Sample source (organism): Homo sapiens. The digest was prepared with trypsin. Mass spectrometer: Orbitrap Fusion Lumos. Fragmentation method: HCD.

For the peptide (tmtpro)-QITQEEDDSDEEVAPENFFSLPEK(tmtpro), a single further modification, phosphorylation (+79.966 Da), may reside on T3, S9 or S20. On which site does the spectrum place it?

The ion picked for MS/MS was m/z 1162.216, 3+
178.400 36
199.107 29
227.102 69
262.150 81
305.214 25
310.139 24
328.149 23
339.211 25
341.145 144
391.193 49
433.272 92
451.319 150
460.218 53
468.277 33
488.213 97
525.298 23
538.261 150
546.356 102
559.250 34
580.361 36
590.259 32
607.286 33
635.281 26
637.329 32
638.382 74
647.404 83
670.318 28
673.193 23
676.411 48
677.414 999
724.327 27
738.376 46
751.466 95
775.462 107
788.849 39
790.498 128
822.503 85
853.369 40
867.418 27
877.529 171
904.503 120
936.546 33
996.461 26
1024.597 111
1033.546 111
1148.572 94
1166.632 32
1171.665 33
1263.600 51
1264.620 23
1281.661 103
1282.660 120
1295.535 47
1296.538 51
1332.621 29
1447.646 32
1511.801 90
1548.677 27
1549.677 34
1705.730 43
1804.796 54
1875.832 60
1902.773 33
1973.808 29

Site assignment: S9 ((tmtpro)-QITQEEDDS(ph)DEEVAPENFFSLPEK(tmtpro)). Take b4 at 775.462, b5 at 904.503 and b6 at 1033.546: this evidence fits S9 and not T3. Supporting ion data: y5 at 877.529, y6 at 1024.597 and y10 at 1511.801. Fit: S9, not S20.

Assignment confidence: high, 99%
Explained peaks: 199.107 (internal PE-CO), 227.102 (internal PE), 305.214 (cleaved tag), 339.211 (y3^2), 341.145 (internal PEN), 433.272 (b1), 451.319 (y1), 488.213 (internal PENF), 546.356 (b2), 580.361 (y2), 635.281 (internal PENFF), 647.404 (b3), 677.414 (y3), 775.462 (b4), 790.498 (y4), 877.529 (y5), 904.503 (b5), 1024.597 (y6), 1033.546 (b6), 1148.572 (b7), 1171.665 (y7), 1263.600 (b8), 1332.621 (b9-H3PO4), 1447.646 (b10-H3PO4), 1511.801 (y10), 1705.730 (b12-H3PO4), 1804.796 (b13-H3PO4), 1875.832 (b14-H3PO4), 1902.773 (b13), 1973.808 (b14)